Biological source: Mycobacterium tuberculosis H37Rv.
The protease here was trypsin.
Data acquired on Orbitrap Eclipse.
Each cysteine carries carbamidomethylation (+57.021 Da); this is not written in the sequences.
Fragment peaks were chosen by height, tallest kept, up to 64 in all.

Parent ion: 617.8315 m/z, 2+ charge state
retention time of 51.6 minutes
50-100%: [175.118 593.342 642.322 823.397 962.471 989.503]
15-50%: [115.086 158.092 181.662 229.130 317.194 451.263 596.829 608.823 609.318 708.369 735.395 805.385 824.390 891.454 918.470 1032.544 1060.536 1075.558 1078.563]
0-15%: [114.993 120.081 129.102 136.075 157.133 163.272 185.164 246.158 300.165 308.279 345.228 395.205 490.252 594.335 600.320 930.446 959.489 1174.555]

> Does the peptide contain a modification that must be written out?
No, none.

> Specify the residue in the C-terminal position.
That is arginine (R).

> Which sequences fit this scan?
AAIRDDYLAAR
How sure: confident, 99%

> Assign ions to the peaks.
- a2, 115.086
- imm Y, 136.075
- y1-17, 158.092
- y1, 175.118
- y2-17, 229.130
- y2, 246.158
- y3-17, 300.165
- y3, 317.194
- y8^2, 490.252
- y5, 593.342
- prec-18^2, 608.823
- prec-17^2, 609.318
- b6, 642.322
- y6, 708.369
- b7, 805.385
- y7, 823.397
- b8, 918.470
- y8-17, 962.471
- b9, 989.503
- a10, 1032.544
- b10, 1060.536
- y9-17, 1075.558

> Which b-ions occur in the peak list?
b6, b7, b8, b9 and b10.

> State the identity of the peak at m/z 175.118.
m/z 175.118 = y1; the last residue (R), charge 1+.